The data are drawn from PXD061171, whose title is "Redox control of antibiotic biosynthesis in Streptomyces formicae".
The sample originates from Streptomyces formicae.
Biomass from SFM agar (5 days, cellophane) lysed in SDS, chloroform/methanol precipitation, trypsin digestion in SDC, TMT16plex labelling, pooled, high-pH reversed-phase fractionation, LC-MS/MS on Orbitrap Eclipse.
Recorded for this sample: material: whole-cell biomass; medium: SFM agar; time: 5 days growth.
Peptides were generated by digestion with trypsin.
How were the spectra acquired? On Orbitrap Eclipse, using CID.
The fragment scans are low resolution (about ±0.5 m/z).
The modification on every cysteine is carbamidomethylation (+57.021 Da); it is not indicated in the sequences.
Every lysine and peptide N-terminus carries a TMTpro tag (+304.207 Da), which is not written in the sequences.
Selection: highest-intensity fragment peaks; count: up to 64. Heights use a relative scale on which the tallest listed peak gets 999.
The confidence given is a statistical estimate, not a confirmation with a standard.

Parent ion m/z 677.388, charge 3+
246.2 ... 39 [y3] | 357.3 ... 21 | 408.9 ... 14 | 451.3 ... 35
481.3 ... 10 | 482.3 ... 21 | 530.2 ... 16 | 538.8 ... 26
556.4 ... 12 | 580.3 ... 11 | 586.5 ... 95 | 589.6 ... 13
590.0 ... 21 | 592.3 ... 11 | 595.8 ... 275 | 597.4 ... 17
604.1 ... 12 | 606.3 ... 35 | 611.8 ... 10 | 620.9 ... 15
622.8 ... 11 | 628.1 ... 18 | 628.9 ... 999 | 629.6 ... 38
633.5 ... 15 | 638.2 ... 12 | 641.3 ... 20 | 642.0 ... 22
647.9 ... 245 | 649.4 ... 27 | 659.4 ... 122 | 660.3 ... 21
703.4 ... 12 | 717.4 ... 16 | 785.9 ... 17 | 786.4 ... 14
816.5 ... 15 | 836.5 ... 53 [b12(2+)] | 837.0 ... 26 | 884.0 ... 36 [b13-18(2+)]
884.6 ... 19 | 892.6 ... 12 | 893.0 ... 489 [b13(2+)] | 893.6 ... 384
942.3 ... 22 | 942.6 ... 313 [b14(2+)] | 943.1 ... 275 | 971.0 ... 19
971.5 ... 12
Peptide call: GDIILFIDELHTLVGA (very strong)
Modified residues: only the fixed ones; Calculated mass: 2029.1420 Da; Explained intensity: 23%; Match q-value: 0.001; Specificity: one end was not made by the enzyme; Residues whose order the peaks leave open: G1-T12, G15-A16